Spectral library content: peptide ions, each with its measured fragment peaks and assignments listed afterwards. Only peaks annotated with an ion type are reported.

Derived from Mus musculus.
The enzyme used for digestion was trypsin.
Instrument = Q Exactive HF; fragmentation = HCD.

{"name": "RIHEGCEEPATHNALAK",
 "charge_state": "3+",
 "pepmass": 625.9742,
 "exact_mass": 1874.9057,
 "mz_values": [102.056, 110.072, 129.103, 130.087, 147.113, 218.150, 297.164, 348.667, 377.711, 399.191, 407.253, 413.187, 452.752, 461.759, 468.705, 477.709, 516.314, 526.235, 536.294, 620.304, 653.375, 696.326, 737.831, 754.422, 773.343, 829.891, 830.388, 922.511, 926.422, 954.410],
 "intensity_values": [385, 257, 404, 314, 423, 329, 157, 250, 224, 239, 205, 730, 156, 999, 132, 781, 161, 379, 227, 202, 193, 230, 268, 415, 475, 203, 233, 780, 388, 896],
 "label": ["immonium E", "immonium H", "y_1-H2O", "y_1-NH3", "y_1", "y_2", "b_5²⁺", "b_6²⁺", "y_7²⁺", "int EPAT", "b_3", "b_7²⁺", "y_9-H2O²⁺", "y_9²⁺", "b_8-H2O²⁺", "b_8²⁺", "y_5", "b_9²⁺", "b_4", "prec-NH3³⁺", "y_6", "b_6", "b_13²⁺", "y_7", "b_14²⁺", "b_15²⁺", "b_15²⁺+i", "y_9", "a_8", "b_8"]}
Reliability: almost certain, 99%

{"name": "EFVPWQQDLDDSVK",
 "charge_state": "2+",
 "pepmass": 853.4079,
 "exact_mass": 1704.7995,
 "mz_values": [129.102, 147.113, 159.093, 249.123, 256.144, 259.108, 277.118, 284.139, 412.197, 448.241, 665.817, 676.348, 791.376, 902.414, 919.438, 1030.468, 1047.500, 1233.574, 1330.628],
 "intensity_values": [173, 199, 128, 742, 366, 259, 999, 476, 240, 137, 999, 132, 170, 157, 290, 282, 387, 197, 807],
 "label": ["y_1-H2O", "y_1", "immonium W", "a_2", "int PW-CO", "b_2-H2O", "b_2", "int PW", "int PWQ", "y_4", "y_11²⁺", "y_6", "y_7", "y_8-NH3", "y_8", "b_8", "y_9", "y_10", "y_11"]}
Reliability: almost certain, 99%